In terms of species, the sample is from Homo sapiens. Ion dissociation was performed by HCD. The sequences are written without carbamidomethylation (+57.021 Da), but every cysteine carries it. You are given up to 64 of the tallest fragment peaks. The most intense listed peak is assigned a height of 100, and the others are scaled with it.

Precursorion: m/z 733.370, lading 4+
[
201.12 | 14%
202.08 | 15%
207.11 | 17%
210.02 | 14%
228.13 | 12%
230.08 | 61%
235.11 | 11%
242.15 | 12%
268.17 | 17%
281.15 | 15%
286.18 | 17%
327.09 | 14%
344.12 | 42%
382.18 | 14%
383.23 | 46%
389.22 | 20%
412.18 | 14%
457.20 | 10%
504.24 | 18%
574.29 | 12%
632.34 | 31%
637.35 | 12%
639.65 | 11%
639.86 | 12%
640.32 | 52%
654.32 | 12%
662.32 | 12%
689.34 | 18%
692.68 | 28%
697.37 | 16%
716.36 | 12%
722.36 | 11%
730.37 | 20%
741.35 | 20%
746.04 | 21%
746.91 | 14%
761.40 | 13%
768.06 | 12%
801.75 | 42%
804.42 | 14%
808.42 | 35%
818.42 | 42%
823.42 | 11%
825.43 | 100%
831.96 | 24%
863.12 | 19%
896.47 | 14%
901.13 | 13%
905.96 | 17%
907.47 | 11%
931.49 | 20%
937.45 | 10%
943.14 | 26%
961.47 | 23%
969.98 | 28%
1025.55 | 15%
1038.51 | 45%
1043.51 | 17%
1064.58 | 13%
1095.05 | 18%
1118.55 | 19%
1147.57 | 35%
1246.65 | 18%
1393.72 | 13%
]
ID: NDNIATLLHQSSDKFVSELWKDVDR, 99%
PTMs: none | Chemical formula: C128H200N36O43 | Intensity explained: 59% | Protein: Myosin-9 (MYH9, P35579) | Neutral mass: 2929.451 Da | Residues whose order the peaks leave open: N1-D2, S11-D13, S17-E18, V23-R25
Ion assignments: 825.43 (y21+++), 230.08 (b2), 1038.51 (y17++), 801.75 (y20+++), 344.12 (b3), 818.42 (y6), 1147.57 (y9), 632.34 (y5), 692.68 (y17+++), 969.98 (y16++), 961.47 (y16-NH3++), 931.49 (y7), 730.37 (y18+++), 389.22 (y3), 863.12 (y22+++), 1246.65 (y10), 1095.05 (y18++), 504.24 (y4), 286.18 (int IAT), 905.96 (y15++), 268.17 (int IAT-H2O), 1043.51 (y8-NH3), 697.37 (y11++), 202.08 (a2), 327.09 (b3-NH3), 1393.72 (y11), 761.40 (y12++), 901.13 (y23+++), 228.13 (int NI), 574.29 (y9++), 768.06 (y19+++), 457.20 (b4)